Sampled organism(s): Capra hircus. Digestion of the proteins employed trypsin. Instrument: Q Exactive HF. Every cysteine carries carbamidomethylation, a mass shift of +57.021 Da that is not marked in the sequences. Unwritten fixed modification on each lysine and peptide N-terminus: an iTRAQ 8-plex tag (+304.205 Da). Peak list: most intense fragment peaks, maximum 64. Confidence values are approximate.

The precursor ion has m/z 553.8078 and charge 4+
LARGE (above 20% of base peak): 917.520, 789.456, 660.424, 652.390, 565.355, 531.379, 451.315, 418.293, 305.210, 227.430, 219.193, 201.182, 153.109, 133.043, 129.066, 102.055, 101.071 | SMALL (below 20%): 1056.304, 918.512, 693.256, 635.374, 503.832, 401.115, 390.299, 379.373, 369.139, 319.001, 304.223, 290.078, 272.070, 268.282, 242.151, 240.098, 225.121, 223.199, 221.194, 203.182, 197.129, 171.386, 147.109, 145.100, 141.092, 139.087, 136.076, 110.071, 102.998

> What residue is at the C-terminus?
That is lysine (K).

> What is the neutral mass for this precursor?
Result 2211.202 Da; calc: (m/z − 1.00728) × 4.

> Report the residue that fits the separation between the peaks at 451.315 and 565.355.
The spacing comes out at 114.040. That corresponds to asparagine (N), residue mass 114.043.

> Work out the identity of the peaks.
| m/z | ion |
|---|---|
| 101.071 | imm Q |
| 102.055 | imm E |
| 133.043 | imm C(cam) |
| 305.210 | tag ion |
| 390.299 | a1 |
| 418.293 | b1 |
| 451.315 | y1 |
| 531.379 | b2 |
| 565.355 | y2 |
| 635.374 | y3-17 |
| 652.390 | y3 |
| 660.424 | b3 |
| 789.456 | b4 |
| 917.520 | b5 |

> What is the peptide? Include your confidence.
LLEEQLQCEISNK - confident

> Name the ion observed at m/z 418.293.
Ion b1 is the peak at m/z 418.293: the first residue (L), charge 1+.

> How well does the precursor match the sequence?
m/z (calc) = 553.8080; error = -0.4 ppm.

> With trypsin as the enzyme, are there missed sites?
No missed sites.